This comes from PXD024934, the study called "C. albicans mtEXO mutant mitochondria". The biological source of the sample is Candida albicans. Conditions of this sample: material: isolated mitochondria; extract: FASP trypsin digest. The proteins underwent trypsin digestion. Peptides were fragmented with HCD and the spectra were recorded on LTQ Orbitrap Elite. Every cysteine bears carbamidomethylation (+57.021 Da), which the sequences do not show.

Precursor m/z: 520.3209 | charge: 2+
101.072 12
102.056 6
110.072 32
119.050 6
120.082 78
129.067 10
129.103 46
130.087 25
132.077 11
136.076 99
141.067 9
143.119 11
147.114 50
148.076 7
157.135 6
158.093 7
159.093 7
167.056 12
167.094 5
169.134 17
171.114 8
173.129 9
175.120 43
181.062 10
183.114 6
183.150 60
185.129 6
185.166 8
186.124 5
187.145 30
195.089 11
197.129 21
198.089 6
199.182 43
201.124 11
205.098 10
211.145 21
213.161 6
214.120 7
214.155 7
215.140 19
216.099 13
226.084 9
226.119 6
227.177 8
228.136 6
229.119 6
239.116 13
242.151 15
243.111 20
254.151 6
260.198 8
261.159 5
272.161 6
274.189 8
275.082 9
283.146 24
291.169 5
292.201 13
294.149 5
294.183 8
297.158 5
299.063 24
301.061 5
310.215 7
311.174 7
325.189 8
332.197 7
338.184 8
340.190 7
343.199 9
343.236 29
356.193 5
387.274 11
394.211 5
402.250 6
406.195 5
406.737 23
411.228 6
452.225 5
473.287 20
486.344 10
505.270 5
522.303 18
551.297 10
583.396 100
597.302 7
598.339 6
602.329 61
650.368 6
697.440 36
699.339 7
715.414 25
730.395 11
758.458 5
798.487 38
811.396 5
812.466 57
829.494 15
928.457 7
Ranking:
1) AGLTNPVLVR (99%)
PTMs: none
Elemental formula: C46H82N14O13
Monoisotopic mass: 1038.6186 Da
Precursor error: +8.3 ppm
Source protein: ATP-dependent RNA helicase DBP10 (DBP10, Q5ANB2)
Interpreted peaks:
a2: 101.072
b2: 129.067
y1-NH3: 158.093
y1: 175.120
a3: 214.155
b3: 242.151
int GLT-H2O: 254.151
int GLT: 272.161
y2: 274.189
y5^2+: 292.201
int PVL: 310.215
int NPV: 311.174
b4-H2O: 325.189
b4: 343.199
y3: 387.274
y4: 486.344
y5: 583.396
y6: 697.440
y7: 798.487